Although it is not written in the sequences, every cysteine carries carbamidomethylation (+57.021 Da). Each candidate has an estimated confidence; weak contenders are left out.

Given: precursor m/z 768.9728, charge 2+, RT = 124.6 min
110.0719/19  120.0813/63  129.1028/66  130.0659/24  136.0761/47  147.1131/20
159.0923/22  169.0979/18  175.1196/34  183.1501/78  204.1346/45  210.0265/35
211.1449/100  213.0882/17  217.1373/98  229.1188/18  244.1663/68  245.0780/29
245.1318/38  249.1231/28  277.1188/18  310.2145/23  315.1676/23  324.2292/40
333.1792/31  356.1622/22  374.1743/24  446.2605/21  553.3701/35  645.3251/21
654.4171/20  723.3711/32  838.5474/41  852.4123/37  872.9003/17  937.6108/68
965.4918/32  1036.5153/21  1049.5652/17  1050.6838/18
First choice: EFPLIVALTPIVPK
Assignment confidence: 0.99
Other contenders: -
Formula: C76H125N15O18
Precursor error: -1.1 ppm
Intensity explained: 39%
Bond coverage: 9 of 13
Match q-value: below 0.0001
Precursor neutral mass: 1535.931 Da
Labelled peaks: imm. F = 120.0813, y1-H2O = 129.1028, y1 = 147.1131, y2 = 244.1663, a2 = 249.1231, b2 = 277.1188, internal PIV = 310.2145, internal PLI = 324.2292, b3-H2O = 356.1622, b3 = 374.1743, y5 = 553.3701, y6 = 654.4171, y8 = 838.5474, y9 = 937.6108, y10 = 1050.6838

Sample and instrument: Digestion of the proteins employed trypsin. The mass spectrometer was Q Exactive.